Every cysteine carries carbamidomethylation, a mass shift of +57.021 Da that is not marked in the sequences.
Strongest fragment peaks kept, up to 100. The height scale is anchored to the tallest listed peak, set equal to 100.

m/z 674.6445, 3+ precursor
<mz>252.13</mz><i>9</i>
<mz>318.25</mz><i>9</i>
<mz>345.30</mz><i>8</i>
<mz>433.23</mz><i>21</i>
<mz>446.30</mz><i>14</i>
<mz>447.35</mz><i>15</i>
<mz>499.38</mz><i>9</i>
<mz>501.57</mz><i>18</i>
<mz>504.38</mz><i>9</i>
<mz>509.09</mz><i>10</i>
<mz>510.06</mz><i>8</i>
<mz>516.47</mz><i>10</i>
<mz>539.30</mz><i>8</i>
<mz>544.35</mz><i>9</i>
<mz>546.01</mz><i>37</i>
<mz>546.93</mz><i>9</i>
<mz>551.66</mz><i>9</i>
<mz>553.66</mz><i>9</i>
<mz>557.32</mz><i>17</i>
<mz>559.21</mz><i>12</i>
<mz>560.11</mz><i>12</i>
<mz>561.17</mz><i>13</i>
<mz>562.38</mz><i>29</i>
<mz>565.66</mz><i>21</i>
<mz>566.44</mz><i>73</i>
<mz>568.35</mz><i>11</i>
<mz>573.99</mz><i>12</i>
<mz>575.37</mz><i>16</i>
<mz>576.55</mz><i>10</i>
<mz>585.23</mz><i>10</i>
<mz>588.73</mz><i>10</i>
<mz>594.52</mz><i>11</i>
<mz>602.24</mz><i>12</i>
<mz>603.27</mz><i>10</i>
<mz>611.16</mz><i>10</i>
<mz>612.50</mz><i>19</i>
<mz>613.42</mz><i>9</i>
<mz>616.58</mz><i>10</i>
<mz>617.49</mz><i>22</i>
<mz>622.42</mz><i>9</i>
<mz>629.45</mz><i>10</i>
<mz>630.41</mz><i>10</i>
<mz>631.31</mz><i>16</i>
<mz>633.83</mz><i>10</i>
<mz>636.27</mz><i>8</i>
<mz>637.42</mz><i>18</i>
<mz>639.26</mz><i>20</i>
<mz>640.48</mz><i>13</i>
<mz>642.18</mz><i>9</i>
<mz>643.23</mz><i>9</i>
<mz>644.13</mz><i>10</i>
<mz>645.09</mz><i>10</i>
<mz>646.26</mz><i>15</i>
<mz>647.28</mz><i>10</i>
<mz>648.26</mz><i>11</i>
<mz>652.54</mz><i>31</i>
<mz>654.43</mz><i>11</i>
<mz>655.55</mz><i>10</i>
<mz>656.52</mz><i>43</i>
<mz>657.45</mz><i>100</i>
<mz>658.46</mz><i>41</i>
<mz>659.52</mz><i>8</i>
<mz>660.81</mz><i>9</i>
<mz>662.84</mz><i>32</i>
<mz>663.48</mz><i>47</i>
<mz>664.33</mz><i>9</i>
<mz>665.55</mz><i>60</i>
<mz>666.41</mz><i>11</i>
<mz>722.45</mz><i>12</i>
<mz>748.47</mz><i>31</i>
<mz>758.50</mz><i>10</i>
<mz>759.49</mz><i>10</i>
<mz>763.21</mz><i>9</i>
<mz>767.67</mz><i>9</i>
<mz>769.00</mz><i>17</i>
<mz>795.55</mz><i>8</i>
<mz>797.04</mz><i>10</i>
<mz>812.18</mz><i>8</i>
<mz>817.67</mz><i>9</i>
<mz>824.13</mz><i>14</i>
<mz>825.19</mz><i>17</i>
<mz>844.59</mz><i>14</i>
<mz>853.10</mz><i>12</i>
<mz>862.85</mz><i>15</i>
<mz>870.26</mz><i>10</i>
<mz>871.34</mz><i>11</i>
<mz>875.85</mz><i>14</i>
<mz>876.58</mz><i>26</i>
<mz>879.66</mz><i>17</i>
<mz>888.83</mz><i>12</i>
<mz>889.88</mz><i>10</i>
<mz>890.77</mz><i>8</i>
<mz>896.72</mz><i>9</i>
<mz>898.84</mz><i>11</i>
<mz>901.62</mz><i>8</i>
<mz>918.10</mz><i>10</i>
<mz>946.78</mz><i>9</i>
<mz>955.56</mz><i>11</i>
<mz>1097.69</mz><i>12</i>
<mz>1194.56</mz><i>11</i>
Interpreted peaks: 318.25 [y2]; 433.23 [y3]; 544.35 [b5-NH3 or y4-H2O]; 562.38 [y4]; 573.99 [b10^2]; 617.49 [y10^2]; 656.52 [b6-H2O]; 657.45 [b6-NH3]; 658.46 [b6-NH3 isotope]; 748.47 [y6]; 795.55 [b14^2]; 853.10 [b15^2]; 876.58 [y7]; 888.83 [y15^2]
Proposed peptides:
1. FVNEALDNNEQSVEDYK(+8) | secure, 99%
Modified residues: a heavy SILAC label on K17
Molecular formula: C80[13C]6H128N20[15N]2O34
Monoisotopic mass: 2020.9105 Da
Precursor mass error: +0.6 ppm
Backbone bonds with an ion: 7 of 16
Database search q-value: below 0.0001
From protein: Aspartyl/glutamyl-tRNA(Asn/Gln) amidotransferase subunit B (gatB, A6QIC7)
Residues: 421-437
Organism: Staphylococcus aureus
Measured neutral mass: 2020.912 Da
Order not shown by the fragments: F1-V2, N3-D7, N8-E10, S12-V13, Y16-K17

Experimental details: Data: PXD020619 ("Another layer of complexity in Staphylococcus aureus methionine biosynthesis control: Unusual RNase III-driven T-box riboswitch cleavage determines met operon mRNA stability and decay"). Organism: Staphylococcus aureus subsp. aureus str. Newman. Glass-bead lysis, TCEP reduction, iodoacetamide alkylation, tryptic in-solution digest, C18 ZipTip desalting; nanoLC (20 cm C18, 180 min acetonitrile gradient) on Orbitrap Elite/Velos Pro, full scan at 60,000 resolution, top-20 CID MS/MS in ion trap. Peptides were produced with trypsin as the protease. Fragmented using CID. Fragment tolerance: 0.5 m/z.